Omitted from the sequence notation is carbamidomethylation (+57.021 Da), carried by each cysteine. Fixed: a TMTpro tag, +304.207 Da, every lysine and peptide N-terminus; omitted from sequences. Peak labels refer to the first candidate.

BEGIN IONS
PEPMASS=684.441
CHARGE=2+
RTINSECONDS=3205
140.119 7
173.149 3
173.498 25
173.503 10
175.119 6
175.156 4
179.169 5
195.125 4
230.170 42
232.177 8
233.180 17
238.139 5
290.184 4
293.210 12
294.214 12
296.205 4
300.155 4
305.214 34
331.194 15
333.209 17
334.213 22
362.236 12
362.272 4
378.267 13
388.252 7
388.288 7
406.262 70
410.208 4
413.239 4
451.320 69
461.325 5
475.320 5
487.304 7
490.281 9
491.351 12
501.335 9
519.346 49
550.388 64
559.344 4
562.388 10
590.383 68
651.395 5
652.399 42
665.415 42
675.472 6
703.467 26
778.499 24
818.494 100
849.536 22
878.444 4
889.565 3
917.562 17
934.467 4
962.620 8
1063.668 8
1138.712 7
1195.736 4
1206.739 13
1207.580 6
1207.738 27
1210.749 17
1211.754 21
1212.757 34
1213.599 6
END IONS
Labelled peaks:
451.32	y1
550.39	y2
665.42	y3
778.50	y4
849.54	y5
962.62	y6
406.26	b1
519.35	b2
590.38	b3
703.47	b4
818.49	b5
917.56	b6
501.34	b2-H2O
378.27	a1
491.35	a2
562.39	a3
675.47	a4
889.57	a6
300.16	int ALD
413.24	int LALD
305.21	tag ion
Top candidate: TLALDVK, very strong, 99%
Mods: only the fixed ones | Monoisotopic mass: 1366.8681 Da | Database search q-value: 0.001 | Order not fixed by the main ion series: none

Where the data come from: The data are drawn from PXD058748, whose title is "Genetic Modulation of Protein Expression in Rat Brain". Species sampled: Rattus norvegicus. Protein cleavage by trypsin. MS2 spectra: HCD, acquired on Orbitrap Fusion.